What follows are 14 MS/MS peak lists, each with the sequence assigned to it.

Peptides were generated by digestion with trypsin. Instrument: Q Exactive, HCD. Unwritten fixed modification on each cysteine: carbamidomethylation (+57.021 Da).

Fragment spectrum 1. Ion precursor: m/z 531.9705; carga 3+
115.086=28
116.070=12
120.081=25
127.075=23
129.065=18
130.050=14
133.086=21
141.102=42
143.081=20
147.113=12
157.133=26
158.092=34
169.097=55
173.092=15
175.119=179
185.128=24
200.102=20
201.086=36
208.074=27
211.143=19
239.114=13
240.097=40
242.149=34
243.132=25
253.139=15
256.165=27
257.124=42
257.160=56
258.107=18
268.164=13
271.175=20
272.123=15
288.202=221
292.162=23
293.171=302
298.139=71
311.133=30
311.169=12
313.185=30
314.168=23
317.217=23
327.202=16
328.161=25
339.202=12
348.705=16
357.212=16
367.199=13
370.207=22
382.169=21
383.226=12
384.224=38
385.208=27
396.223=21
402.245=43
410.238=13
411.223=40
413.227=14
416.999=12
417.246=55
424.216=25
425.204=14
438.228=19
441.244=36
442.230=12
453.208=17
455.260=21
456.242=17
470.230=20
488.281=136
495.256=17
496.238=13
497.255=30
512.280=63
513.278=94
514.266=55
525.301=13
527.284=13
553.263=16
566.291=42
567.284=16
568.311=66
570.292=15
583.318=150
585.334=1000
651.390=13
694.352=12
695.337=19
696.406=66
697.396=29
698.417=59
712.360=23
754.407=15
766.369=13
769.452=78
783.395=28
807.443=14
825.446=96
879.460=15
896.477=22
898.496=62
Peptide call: AAIQQAIEALPAELR - high, 99%
Backbone bonds with an ion: 13 of 14
Measured neutral mass: 1592.890 Da
Labelled peaks:
| m/z | ion |
|---|---|
| 585.334 | y5+ |
| 293.171 | y5++ |
| 288.202 | y2+ |
| 175.119 | y1+ |
| 583.318 | b6+ |
| 488.281 | y4+ |
| 825.446 | b8+ |
| 769.452 | y7+ |
| 298.139 | int PAE |
| 696.406 | b7+ |
| 568.311 | y5-NH3+ |
| 512.280 | b5+ |
| 898.496 | y8+ |
| 698.417 | y6+ |
| 169.097 | int PA |
| 417.246 | y3+ |
| 257.124 | int QQ |
| 141.102 | int PA-CO |
| 566.291 | b6-NH3+ |
| 411.223 | int EALP |
| 384.224 | b4+ |
| 441.244 | int AIQQ |
| 201.086 | int EA |
| 242.149 | int IQ |
| 158.092 | y1-NH3+ |
| 313.185 | int AIQ |
| 115.086 | a2+ |
| 385.208 | int AIEA |
| 256.165 | b3+ |
| 157.133 | int AI-CO |
| 243.132 | int IE |
| 328.161 | int QQA |
| 185.128 | int AI |
| 314.168 | int AIE |
| 896.477 | b9+ |
| 370.207 | int IQQ |
| 200.102 | int QA |
| 271.175 | y2-NH3+ |
| 143.081 | b2+ |
| 211.143 | int LP |
| 495.256 | b5-NH3+ |
| 173.092 | int EA-CO |
| 879.460 | b9-NH3+ |
| 367.199 | b4-NH3+ |
| 442.230 | int QAIE |

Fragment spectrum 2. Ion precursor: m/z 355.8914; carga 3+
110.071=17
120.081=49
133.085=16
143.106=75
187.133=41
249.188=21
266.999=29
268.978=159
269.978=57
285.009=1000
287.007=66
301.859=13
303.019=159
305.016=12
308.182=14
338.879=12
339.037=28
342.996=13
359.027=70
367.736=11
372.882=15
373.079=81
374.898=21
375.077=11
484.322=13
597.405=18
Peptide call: FALHLVLPR - fairly high, 90%
Backbone bonds with an ion: 3 of 8
Measured neutral mass: 1064.652 Da
Labelled peaks:
| m/z | ion |
|---|---|
| 120.081 | imm. F |
| 597.405 | y5+ |
| 110.071 | imm. H |
| 484.322 | y4+ |
| 367.736 | y6++ |

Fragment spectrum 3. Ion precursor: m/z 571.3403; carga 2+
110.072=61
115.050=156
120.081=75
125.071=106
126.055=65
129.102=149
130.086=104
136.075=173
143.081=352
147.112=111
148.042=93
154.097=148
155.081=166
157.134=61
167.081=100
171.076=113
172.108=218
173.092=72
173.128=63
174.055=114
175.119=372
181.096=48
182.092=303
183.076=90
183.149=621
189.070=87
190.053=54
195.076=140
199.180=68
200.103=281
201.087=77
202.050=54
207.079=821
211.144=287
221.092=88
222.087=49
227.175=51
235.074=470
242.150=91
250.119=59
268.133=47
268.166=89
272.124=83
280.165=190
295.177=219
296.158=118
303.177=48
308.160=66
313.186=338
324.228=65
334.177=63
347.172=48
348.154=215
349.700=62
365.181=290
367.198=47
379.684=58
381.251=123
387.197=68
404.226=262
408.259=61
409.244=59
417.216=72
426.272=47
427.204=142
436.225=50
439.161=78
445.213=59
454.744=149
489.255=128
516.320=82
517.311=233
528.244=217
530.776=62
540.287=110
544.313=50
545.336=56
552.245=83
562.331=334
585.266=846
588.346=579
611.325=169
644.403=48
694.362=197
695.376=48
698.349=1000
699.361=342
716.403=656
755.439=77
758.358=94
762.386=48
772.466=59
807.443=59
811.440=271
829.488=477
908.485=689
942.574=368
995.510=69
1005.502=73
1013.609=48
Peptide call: QALLQAITQR - high, 99%
Backbone bonds with an ion: 9 of 9
Measured neutral mass: 1140.666 Da
Labelled peaks:
| m/z | ion |
|---|---|
| 716.403 | y6+ |
| 588.346 | y5+ |
| 829.488 | y7+ |
| 175.119 | y1+ |
| 942.574 | y8+ |
| 313.186 | b3+ |
| 562.331 | precursor-H2O++ |
| 182.092 | b2-H2O+ |
| 200.103 | b2+ |
| 404.226 | y3+ |
| 517.311 | y4+ |
| 295.177 | b3-H2O+ |
| 172.108 | a2+ |
| 296.158 | b3-NH3+ |
| 183.076 | b2-NH3+ |
| 387.197 | y3-NH3+ |
| 349.700 | y6-H2O++ |
| 408.259 | b4-H2O+ |
| 409.244 | b4-NH3+ |
| 303.177 | y2+ |
| 1013.609 | y9+ |
| 426.272 | b4+ |

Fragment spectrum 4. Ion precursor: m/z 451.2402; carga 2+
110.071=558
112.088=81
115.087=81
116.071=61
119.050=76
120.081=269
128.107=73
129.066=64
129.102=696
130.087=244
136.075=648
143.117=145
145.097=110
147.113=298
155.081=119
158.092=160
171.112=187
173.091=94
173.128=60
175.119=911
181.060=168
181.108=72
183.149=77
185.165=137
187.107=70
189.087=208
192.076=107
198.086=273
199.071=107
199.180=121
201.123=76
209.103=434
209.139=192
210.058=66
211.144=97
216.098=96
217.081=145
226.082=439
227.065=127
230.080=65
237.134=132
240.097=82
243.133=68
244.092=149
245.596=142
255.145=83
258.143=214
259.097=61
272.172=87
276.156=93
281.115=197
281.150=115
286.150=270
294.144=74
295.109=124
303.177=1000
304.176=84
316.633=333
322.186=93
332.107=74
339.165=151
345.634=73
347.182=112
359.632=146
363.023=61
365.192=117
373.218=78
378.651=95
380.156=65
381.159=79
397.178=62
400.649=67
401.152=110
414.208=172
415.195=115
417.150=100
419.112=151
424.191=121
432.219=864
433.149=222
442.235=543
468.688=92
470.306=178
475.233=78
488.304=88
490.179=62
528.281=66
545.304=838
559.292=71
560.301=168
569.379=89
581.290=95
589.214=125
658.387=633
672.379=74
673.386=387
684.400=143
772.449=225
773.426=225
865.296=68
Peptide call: QDLLEQR - high, 99%
Backbone bonds with an ion: 5 of 6
Measured neutral mass: 900.466 Da
Labelled peaks:
| m/z | ion |
|---|---|
| 303.177 | y2+ |
| 175.119 | y1+ |
| 432.219 | y3+ |
| 545.304 | y4+ |
| 658.387 | y5+ |
| 442.235 | precursor-H2O++ |
| 226.082 | b2-H2O+ |
| 286.150 | y2-NH3+ |
| 414.208 | y3-H2O+ |
| 158.092 | y1-NH3+ |
| 339.165 | b3-H2O+ |
| 244.092 | b2+ |
| 227.065 | b2-NH3+ |
| 415.195 | y3-NH3+ |
| 216.098 | a2+ |
| 581.290 | b5-H2O+ |
| 112.088 | imm. R-NH3 |
| 528.281 | y4-NH3+ |

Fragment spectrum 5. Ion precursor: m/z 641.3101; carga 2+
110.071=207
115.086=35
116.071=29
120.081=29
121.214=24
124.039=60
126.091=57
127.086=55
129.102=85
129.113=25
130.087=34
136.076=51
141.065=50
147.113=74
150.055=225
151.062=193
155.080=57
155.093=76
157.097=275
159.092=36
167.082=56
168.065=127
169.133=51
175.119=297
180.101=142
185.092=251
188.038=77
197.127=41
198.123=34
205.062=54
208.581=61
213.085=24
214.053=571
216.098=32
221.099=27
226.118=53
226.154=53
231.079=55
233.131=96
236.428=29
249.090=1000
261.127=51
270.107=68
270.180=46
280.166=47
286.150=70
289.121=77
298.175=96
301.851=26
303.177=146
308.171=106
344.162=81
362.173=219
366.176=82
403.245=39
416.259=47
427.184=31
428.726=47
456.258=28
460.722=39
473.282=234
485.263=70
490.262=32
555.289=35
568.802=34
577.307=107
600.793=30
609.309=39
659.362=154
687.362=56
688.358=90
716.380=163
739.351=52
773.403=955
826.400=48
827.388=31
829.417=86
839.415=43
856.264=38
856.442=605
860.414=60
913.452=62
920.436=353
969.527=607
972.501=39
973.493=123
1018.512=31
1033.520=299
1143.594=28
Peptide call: TM[Oxidation]IM[Oxidation]GGWGIQR - high, 99%
Backbone bonds with an ion: 9 of 10
Measured neutral mass: 1280.606 Da
Labelled peaks:
| m/z | ion |
|---|---|
| 249.090 | b2+ |
| 773.403 | y7+ |
| 969.527 | y9-CH4SO+ |
| 856.442 | y8-CH4SO+ |
| 920.436 | y8+ |
| 1033.520 | y9+ |
| 175.119 | y1+ |
| 185.092 | b2-CH4SO+ |
| 473.282 | y4+ |
| 362.173 | b3+ |
| 716.380 | y6+ |
| 659.362 | y5+ |
| 303.177 | y2+ |
| 298.175 | b3-CH4SO+ |
| 344.162 | b3-H2O+ |
| 286.150 | y2-NH3+ |
| 231.079 | b2-H2O+ |
| 416.259 | y3+ |
| 428.726 | y8-CH4SO++ |
| 460.722 | y8++ |
| 609.309 | precursor-CH4SO++ |
| 159.092 | imm. W |
| 456.258 | y4-NH3+ |
| 129.113 | imm. R |

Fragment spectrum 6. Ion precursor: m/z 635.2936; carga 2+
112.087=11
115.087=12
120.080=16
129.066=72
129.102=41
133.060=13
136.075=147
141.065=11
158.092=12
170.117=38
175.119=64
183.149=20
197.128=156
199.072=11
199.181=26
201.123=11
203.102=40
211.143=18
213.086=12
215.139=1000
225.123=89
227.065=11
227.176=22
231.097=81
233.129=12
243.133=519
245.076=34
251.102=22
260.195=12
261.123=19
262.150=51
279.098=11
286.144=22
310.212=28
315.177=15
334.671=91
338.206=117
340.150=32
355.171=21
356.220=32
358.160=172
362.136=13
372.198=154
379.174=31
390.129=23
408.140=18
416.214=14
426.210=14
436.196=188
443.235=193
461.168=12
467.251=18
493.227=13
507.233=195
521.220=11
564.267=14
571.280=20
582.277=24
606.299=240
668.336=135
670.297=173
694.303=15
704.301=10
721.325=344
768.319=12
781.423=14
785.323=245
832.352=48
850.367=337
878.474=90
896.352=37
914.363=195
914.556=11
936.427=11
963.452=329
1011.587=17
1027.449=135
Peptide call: EILEDYAGGM[Oxidation]R - high, 99%
Backbone bonds with an ion: 8 of 10
Measured neutral mass: 1268.573 Da
Labelled peaks:
| m/z | ion |
|---|---|
| 215.139 | a2+ |
| 243.133 | b2+ |
| 721.325 | y7-CH4SO+ |
| 850.367 | y8-CH4SO+ |
| 963.452 | y9-CH4SO+ |
| 785.323 | y7+ |
| 606.299 | y6-CH4SO+ |
| 914.363 | y8+ |
| 507.233 | y5+ |
| 443.235 | y5-CH4SO+ |
| 436.196 | y4+ |
| 670.297 | y6+ |
| 358.160 | int LED |
| 372.198 | y4-CH4SO+ |
| 136.075 | imm. Y |
| 1027.449 | y9+ |
| 338.206 | b3-H2O+ |
| 225.123 | b2-H2O+ |
| 129.066 | int AG |
| 175.119 | y1+ |
| 896.352 | y8-H2O+ |
| 245.076 | int ED |
| 356.220 | b3+ |
| 340.150 | int LED-H2O |
| 379.174 | y3+ |
| 199.181 | int IL-CO |
| 582.277 | b5-H2O+ |
| 390.129 | int EDY-H2O |
| 251.102 | int DY-CO |
| 227.176 | int IL |
| 467.251 | b4-H2O+ |
| 408.140 | int EDY |
| 315.177 | y3-CH4SO+ |
| 158.092 | y1-NH3+ |
| 279.098 | int DY |
| 112.087 | imm. R-NH3 |
| 521.220 | int LEDY |
| 227.065 | int ED-H2O |

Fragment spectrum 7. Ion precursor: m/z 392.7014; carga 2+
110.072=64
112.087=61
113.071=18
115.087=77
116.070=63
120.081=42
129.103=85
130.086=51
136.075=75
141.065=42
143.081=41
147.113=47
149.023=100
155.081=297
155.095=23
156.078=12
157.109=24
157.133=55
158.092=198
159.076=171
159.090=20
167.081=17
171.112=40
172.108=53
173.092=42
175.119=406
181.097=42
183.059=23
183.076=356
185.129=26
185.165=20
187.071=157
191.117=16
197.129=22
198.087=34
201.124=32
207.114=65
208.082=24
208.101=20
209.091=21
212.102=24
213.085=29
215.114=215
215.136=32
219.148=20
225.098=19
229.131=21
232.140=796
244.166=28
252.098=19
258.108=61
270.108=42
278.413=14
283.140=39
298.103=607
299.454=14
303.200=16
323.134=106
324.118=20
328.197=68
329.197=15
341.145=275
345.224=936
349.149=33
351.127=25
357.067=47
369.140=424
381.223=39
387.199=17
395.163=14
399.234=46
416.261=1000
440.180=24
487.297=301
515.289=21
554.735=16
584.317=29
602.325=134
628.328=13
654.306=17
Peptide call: HCAAIGR - fairly high, 90%
Backbone bonds with an ion: 5 of 6
Measured neutral mass: 783.388 Da
Labelled peaks:
| m/z | ion |
|---|---|
| 416.261 | y4+ |
| 345.224 | y3+ |
| 232.140 | y2+ |
| 175.119 | y1+ |
| 487.297 | y5+ |
| 215.114 | y2-NH3+ |
| 158.092 | y1-NH3+ |
| 115.087 | int AA-CO |
| 328.197 | y3-NH3+ |
| 110.072 | imm. H |
| 112.087 | imm. R-NH3 |
| 157.133 | int AI-CO |
| 399.234 | y4-NH3+ |
| 143.081 | int AA |
| 171.112 | int IG |
| 185.129 | int AI |
| 351.127 | b3-H2O+ |
| 157.109 | y1-H2O+ |

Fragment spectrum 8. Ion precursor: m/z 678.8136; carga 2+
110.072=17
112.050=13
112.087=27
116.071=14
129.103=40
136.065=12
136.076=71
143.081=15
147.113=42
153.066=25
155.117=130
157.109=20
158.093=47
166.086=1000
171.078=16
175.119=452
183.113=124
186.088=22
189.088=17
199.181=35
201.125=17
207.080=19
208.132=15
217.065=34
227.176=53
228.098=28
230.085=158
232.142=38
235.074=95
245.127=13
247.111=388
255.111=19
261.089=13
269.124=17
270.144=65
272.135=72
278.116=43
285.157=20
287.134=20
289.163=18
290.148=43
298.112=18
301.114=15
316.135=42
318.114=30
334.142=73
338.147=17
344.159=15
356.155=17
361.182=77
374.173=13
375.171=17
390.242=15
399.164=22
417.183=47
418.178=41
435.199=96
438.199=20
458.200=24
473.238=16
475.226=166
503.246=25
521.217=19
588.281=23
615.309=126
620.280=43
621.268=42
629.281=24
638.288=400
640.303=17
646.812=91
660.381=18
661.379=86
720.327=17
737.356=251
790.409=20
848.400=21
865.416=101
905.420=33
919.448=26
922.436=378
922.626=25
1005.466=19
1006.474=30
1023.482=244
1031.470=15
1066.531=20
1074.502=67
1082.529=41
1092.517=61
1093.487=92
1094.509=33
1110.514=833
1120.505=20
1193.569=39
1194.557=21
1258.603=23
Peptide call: VM[Oxidation]STGQVYNADR - high, 99%
Backbone bonds with an ion: 11 of 11
Measured neutral mass: 1355.613 Da
Labelled peaks:
| m/z | ion |
|---|---|
| 1110.514 | y10+ |
| 175.119 | y1+ |
| 638.288 | y5+ |
| 247.111 | b2+ |
| 922.436 | y8+ |
| 737.356 | y6+ |
| 1023.482 | y9+ |
| 475.226 | y4+ |
| 183.113 | b2-CH4SO+ |
| 865.416 | y7+ |
| 235.074 | int M[Oxidation]S |
| 1093.487 | y10-NH3+ |
| 646.812 | precursor-CH4SO++ |
| 361.182 | y3+ |
| 334.142 | b3+ |
| 272.135 | y2-H2O+ |
| 136.076 | imm. Y |
| 270.144 | b3-CH4SO+ |
| 158.093 | y1-NH3+ |
| 417.183 | b4-H2O+ |
| 290.148 | y2+ |
| 621.268 | y5-NH3+ |
| 316.135 | b3-H2O+ |
| 217.065 | int M[Oxidation]S-H2O |
| 112.087 | imm. R-NH3 |
| 458.200 | y4-NH3+ |
| 629.281 | y11++ |
| 186.088 | int GQ |
| 157.109 | y1-H2O+ |
| 285.157 | int GQV |
| 287.134 | int TGQ |
| 1005.466 | y9-H2O+ |
| 207.080 | int M[Oxidation]S-CO |
| 269.124 | int TGQ-H2O |
| 189.088 | int ST |
| 720.327 | y6-NH3+ |
| 171.078 | int ST-H2O |
| 301.114 | int NAD |
| 344.159 | y3-NH3+ |

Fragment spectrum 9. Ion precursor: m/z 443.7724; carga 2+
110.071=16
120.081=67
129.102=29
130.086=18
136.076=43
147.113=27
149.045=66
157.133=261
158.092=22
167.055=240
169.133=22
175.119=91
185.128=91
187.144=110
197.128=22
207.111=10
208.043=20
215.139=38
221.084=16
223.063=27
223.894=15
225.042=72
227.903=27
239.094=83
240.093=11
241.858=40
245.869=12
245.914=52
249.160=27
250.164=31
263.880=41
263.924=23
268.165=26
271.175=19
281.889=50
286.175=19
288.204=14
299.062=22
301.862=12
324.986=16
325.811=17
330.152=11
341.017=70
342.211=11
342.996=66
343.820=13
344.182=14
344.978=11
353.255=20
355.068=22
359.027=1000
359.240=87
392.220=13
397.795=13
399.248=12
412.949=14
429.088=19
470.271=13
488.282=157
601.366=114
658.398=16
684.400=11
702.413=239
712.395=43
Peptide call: ALTLEALR - high, 99%
Backbone bonds with an ion: 6 of 7
Measured neutral mass: 885.530 Da
Labelled peaks:
| m/z | ion |
|---|---|
| 157.133 | a2+ |
| 702.413 | y6+ |
| 488.282 | y4+ |
| 601.366 | y5+ |
| 185.128 | b2+ |
| 175.119 | y1+ |
| 359.240 | y3+ |
| 268.165 | b3-H2O+ |
| 158.092 | y1-NH3+ |
| 286.175 | b3+ |
| 271.175 | y2-NH3+ |
| 288.204 | y2+ |
| 344.182 | int TLE |
| 470.271 | y4-H2O+ |
| 399.248 | y7-H2O++ |
| 342.211 | y3-NH3+ |
| 684.400 | y6-H2O+ |

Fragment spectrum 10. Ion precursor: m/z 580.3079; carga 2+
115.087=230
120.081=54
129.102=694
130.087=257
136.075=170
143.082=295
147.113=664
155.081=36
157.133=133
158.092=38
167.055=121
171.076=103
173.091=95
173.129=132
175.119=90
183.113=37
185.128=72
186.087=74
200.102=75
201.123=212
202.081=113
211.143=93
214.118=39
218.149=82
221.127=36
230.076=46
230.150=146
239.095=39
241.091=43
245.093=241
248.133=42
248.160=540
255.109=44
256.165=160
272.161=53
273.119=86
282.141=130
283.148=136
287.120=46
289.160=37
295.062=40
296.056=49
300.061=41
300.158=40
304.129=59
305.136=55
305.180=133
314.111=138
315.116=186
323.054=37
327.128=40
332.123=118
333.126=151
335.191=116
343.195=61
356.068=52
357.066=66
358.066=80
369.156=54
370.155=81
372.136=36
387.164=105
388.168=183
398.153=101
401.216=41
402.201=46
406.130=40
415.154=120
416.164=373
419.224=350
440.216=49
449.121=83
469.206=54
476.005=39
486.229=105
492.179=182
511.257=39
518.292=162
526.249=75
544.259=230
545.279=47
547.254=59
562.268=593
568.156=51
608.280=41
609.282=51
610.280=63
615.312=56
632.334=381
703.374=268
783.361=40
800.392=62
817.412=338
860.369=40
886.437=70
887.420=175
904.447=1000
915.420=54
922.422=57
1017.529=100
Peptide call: AAISNANVNSAK - high, 99%
Backbone bonds with an ion: 10 of 11
Measured neutral mass: 1158.601 Da
Labelled peaks:
| m/z | ion |
|---|---|
| 904.447 | y9+ |
| 129.102 | y1-H2O+ |
| 147.113 | y1+ |
| 632.334 | y6+ |
| 419.224 | y4+ |
| 817.412 | y8+ |
| 143.082 | b2+ |
| 703.374 | y7+ |
| 130.087 | y1-NH3+ |
| 115.087 | a2+ |
| 201.123 | y2-NH3+ |
| 887.420 | y9-NH3+ |
| 518.292 | y5+ |
| 256.165 | b3+ |
| 305.180 | y3+ |
| 387.164 | int SNAN |
| 1017.529 | y10+ |
| 273.119 | int SNA |
| 218.149 | y2+ |
| 886.437 | y9-H2O+ |
| 800.392 | y8-NH3+ |
| 343.195 | b4+ |
| 615.312 | y6-NH3+ |
| 272.161 | int AIS |
| 440.216 | b5-NH3+ |
| 402.201 | y4-NH3+ |
| 255.109 | int SNA-H2O |
| 401.216 | y4-H2O+ |

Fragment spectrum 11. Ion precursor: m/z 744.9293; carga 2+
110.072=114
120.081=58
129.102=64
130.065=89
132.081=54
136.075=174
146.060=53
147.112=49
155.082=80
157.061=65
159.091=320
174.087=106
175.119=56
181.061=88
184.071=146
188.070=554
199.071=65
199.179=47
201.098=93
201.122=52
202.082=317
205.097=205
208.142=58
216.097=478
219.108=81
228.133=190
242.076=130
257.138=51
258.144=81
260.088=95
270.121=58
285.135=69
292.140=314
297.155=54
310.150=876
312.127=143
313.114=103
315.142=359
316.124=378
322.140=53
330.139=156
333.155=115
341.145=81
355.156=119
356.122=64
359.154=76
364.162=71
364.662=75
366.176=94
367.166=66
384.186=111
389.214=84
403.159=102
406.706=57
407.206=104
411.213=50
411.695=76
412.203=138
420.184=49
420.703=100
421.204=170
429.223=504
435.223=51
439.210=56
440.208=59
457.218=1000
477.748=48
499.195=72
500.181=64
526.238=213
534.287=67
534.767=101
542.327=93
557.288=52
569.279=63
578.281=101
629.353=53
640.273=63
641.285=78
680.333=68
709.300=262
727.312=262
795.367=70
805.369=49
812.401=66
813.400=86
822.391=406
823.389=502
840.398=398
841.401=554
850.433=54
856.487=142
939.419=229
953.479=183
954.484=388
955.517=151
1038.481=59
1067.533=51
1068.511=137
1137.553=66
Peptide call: VTGYLVGGISPLGQK - fairly high, 90%
Backbone bonds with an ion: 8 of 14
Measured neutral mass: 1487.844 Da
Labelled peaks:
| m/z | ion |
|---|---|
| 136.075 | imm. Y |
| 421.204 | b4+ |
| 856.487 | y9+ |
| 542.327 | y5+ |
| 258.144 | b3+ |
| 534.287 | b5+ |
| 129.102 | y1-H2O+ |
| 629.353 | y6+ |
| 201.122 | b2+ |
| 147.112 | y1+ |

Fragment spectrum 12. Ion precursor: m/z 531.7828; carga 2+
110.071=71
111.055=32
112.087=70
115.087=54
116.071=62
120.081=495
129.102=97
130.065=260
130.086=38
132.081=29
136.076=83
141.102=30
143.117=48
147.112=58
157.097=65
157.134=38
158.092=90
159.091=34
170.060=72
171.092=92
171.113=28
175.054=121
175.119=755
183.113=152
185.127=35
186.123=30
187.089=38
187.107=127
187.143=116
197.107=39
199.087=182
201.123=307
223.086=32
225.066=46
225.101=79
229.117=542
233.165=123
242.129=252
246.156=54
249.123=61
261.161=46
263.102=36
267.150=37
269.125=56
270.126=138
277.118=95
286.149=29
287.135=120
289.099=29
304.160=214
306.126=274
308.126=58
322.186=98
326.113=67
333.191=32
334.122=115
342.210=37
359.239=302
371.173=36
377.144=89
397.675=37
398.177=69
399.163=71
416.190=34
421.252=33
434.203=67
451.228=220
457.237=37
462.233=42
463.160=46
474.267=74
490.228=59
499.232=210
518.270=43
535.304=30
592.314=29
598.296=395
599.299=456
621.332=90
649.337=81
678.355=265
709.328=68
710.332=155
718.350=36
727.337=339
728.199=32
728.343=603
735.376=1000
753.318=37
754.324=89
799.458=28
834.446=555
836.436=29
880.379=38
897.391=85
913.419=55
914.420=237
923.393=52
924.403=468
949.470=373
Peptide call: IDVGGFDIAR - high, 99%
Backbone bonds with an ion: 9 of 9
Measured neutral mass: 1061.551 Da
Labelled peaks:
| m/z | ion |
|---|---|
| 735.376 | y7+ |
| 175.119 | y1+ |
| 834.446 | y8+ |
| 229.117 | b2+ |
| 120.081 | imm. F |
| 949.470 | y9+ |
| 201.123 | a2+ |
| 359.239 | y3+ |
| 678.355 | y6+ |
| 621.332 | y5+ |
| 158.092 | y1-NH3+ |
| 377.144 | int GGFD |
| 474.267 | y4+ |
| 112.087 | imm. R-NH3 |
| 246.156 | y2+ |
| 457.237 | y4-NH3+ |
| 342.210 | y3-NH3+ |
| 718.350 | y7-NH3+ |

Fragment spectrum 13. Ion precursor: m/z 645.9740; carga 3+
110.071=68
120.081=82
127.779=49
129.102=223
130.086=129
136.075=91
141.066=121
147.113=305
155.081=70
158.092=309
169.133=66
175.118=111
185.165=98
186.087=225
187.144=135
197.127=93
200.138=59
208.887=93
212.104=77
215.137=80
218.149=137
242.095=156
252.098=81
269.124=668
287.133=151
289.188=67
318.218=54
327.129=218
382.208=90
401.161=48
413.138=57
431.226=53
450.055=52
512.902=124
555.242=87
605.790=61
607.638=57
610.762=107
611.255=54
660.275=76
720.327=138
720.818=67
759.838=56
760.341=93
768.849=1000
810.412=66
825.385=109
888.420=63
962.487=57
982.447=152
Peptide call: NATLPGGDIDGDRDSYAAK - high, 99%
Backbone bonds with an ion: 10 of 18
Measured neutral mass: 1934.900 Da
Labelled peaks:
| m/z | ion |
|---|---|
| 768.849 | y15++ |
| 269.124 | b3-H2O+ |
| 158.092 | a2+ |
| 147.113 | y1+ |
| 186.087 | b2+ |
| 129.102 | y1-H2O+ |
| 327.129 | int PGGD |
| 982.447 | y9+ |
| 287.133 | b3+ |
| 720.327 | y14++ |
| 218.149 | y2+ |
| 187.144 | int TL-CO |
| 130.086 | y1-NH3+ |
| 825.385 | y16++ |
| 760.341 | y15-NH3++ |
| 197.127 | int TL-H2O |
| 136.075 | imm. Y |
| 382.208 | b4-H2O+ |
| 555.242 | int PGGDID |
| 215.137 | int TL |
| 212.104 | int PGG |
| 155.081 | int PG |
| 289.188 | y3+ |
| 810.412 | y7+ |
| 605.790 | y11++ |
| 200.138 | y2-H2O+ |
| 759.838 | y15-H2O++ |

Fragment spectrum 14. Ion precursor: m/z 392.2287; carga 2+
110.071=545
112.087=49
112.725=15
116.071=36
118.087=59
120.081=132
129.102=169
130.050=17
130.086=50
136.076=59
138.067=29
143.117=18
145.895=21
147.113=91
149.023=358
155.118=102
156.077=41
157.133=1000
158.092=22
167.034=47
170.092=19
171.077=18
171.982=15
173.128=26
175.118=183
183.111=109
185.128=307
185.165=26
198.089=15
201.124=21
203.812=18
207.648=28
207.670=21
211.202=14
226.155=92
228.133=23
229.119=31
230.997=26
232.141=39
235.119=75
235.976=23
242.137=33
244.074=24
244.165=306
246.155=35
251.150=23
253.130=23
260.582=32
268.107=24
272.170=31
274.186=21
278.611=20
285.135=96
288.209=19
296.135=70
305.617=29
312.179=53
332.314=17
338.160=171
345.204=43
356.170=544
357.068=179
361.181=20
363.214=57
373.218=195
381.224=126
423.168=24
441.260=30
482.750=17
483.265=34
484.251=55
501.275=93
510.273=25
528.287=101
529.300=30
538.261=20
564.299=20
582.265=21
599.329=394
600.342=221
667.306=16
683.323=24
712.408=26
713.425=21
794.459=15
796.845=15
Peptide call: ALAFHPK - high, 99%
Backbone bonds with an ion: 6 of 6
Measured neutral mass: 782.443 Da
Labelled peaks:
| m/z | ion |
|---|---|
| 157.133 | a2+ |
| 110.071 | imm. H |
| 356.170 | int AFH |
| 599.329 | y5+ |
| 185.128 | b2+ |
| 244.165 | y2+ |
| 129.102 | y1-H2O+ |
| 120.081 | imm. F |
| 381.224 | y3+ |
| 528.287 | y4+ |
| 285.135 | int FH |
| 226.155 | y2-H2O+ |
| 147.113 | y1+ |
| 235.119 | int HP |
| 363.214 | y3-H2O+ |
| 130.086 | y1-NH3+ |
| 712.408 | y6+ |